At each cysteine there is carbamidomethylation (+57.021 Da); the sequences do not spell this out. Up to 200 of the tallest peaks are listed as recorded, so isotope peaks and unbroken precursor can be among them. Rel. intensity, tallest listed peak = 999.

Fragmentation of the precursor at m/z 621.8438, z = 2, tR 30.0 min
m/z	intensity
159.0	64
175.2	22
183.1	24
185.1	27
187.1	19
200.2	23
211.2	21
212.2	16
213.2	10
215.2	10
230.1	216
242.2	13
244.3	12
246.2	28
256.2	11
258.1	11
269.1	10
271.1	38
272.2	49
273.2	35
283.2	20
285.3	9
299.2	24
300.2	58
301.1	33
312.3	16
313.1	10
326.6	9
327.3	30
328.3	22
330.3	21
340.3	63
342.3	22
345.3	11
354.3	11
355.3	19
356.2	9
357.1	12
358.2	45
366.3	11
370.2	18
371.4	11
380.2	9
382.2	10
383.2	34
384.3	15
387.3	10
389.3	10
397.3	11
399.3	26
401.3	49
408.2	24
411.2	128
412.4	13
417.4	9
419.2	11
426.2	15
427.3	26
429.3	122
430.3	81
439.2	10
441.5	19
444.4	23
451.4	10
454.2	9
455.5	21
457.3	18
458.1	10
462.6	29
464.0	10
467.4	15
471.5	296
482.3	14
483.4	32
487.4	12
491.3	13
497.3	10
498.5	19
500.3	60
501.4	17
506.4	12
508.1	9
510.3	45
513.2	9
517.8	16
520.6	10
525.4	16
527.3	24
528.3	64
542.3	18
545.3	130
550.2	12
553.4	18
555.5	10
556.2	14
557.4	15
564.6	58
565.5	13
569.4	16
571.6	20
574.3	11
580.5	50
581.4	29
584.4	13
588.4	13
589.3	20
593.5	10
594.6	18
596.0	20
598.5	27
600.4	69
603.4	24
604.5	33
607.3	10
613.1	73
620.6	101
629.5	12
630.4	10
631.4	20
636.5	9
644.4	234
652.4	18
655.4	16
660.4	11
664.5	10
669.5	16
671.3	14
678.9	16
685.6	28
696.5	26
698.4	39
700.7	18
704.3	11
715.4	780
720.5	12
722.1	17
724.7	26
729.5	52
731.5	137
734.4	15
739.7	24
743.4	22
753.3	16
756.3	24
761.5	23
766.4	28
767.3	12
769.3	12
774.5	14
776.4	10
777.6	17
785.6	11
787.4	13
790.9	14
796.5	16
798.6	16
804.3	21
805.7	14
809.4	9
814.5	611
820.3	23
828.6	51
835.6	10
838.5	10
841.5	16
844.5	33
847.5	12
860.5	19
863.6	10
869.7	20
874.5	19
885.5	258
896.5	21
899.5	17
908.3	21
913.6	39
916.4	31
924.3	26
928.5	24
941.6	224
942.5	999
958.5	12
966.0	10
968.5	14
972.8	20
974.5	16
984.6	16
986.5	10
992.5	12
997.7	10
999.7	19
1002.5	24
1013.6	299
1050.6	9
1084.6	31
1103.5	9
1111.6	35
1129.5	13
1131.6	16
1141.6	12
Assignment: TGAAGAVAVDALAR
Assignment confidence: firm, 99%
PTMs: none
Precursor mass error: +0.2 ppm
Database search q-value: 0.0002
Observed mass: 1241.673 Da
Fragment matches: b2 = 159.0; y1 = 175.2; b3 = 230.1; y2 = 246.2; a5 = 330.3; y3-NH3 = 342.3; b5 = 358.2; a6 = 401.3; b6-H2O = 411.2; b6-H2O iso1 = 412.4; b6 = 429.3; y4 = 430.3; a7 = 500.3; b7-H2O = 510.3; y5-H2O = 527.3; y5 = 545.3; y6 = 644.4; y7 = 715.4; y8 = 814.5; y9 = 885.5; y10 = 942.5; y11 = 1013.6; y12 = 1084.6

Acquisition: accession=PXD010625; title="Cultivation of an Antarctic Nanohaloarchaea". Recorded for this sample: run type: fraction series; organism: Candidatus Nanohaloarchaeum antarcticus with Halorubrum lacusprofundi (enrichment co-culture); material: cells (whole cell protein extract); extract: SDS-PAGE gel slice, in-gel trypsin digest; fraction: gel slice below 52 kDa. The digest was prepared with trypsin. Note that the instrument was Orbitrap Fusion Lumos. Fragment masses are of low resolution, good to about 0.5 m/z.